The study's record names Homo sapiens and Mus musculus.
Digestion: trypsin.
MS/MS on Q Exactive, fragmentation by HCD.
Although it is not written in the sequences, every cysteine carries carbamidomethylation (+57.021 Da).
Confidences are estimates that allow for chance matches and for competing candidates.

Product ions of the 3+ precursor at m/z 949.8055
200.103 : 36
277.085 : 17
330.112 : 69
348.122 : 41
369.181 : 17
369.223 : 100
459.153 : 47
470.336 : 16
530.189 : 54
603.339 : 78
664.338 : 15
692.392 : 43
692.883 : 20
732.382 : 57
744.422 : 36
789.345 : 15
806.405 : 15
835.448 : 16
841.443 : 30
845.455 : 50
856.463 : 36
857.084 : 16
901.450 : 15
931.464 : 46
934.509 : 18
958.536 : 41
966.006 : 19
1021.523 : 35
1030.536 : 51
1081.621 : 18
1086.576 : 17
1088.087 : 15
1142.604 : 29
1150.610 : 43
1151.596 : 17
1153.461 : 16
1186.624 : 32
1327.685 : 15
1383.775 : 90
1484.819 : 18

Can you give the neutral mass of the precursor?
2846.395 Da, which is the difference m/z − 1.00728 multiplied by 3.

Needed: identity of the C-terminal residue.
R = arginine.

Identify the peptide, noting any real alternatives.
1. EAM(+15.99)EAQIQNFGQTPSQLLIEPHPPR, 99%

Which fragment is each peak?
200.10: int AQ
277.09: int M(+15.99)E
330.11: b3-H2O
348.12: b3
369.22: y3
459.15: b4-H2O
530.19: b5-H2O
603.34: y5
692.39: y12^2
732.38: y6
789.35: b7
835.45: y15^2
845.46: y7
958.54: y8
966.01: y17^2
1021.52: y18-NH3^2
1086.58: y19^2
1150.61: y20^2
1383.78: y12
1484.82: y13

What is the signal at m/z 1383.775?
The peak at m/z 1383.775 belongs to y12, i.e. the last 12 residues (PSQLLIEPHPPR), charge 1+.

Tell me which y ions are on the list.
y3, y5, y6, y7, y8, y12, y13, y15, y17, y19 and y20.

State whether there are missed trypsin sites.
No.

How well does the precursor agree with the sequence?
With a calculated m/z of 949.8080, the error comes to -2.6 ppm.